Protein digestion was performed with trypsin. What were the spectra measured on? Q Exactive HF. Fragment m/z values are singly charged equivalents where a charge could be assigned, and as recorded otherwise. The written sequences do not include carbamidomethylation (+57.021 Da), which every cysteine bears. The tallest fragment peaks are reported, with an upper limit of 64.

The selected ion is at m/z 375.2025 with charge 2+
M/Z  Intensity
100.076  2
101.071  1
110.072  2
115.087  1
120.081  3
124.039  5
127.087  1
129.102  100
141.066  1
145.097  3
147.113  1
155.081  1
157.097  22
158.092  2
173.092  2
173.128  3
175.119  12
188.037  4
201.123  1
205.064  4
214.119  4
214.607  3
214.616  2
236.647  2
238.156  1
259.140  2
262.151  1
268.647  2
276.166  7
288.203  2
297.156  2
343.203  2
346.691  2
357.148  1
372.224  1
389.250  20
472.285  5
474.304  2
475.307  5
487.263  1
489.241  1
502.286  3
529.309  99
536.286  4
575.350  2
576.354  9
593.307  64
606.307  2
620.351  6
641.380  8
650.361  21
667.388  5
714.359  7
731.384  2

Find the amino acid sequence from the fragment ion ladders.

Precursor m/z 375.2025 at 2+ works out to 748.390 Da neutral mass.

The y series is read from the C-terminus and starts from water plus a proton (19.018):
y1 175.119: +156.101 = R
y2 276.166: +101.047 = T
y3 389.250: +113.084 = L/I
y4 536.286: +147.036 = M(+15.99)
y5 593.307: +57.021 = G
Final y -> MH+: 156.09 = a gap, perhaps R, or G + V

b ladder as read from the N-terminus, with a proton (1.007) as the base:
b ion 157.097: +156.090 = a gap, perhaps R, or G + V
b ion 214.119: +57.022 = G

Together the steps give (156.090 Da)GM(ox)LTR, with each open stretch written as its mass. Each L may be isoleucine.

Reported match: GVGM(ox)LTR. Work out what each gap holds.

GV accounts for the 156.090 gap (calc. 156.090).
Total: 748.390 Da calculated, 748.390 Da from the precursor.

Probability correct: 0.99
Fragment annotation:
| m/z | ion |
|---|---|
| 129.102 | a2 |
| 529.309 | y5-64 |
| 593.307 | y5 |
| 157.097 | b2 |
| 389.250 | y3 |
| 175.119 | y1 |
| 276.166 | y2 |
| 472.285 | y4-64 |
| 214.119 | b3 |
| 205.064 | GM(ox) internal |
| 536.286 | y4 |
| 297.156 | y5^2 |
| 268.647 | y4^2 |
| 343.203 | p-64^2 |
| 346.691 | y6^2 |
| 259.140 | y2-17 |
| 158.092 | y1-17 |
| 236.647 | y4-64^2 |
| 372.224 | y3-17 |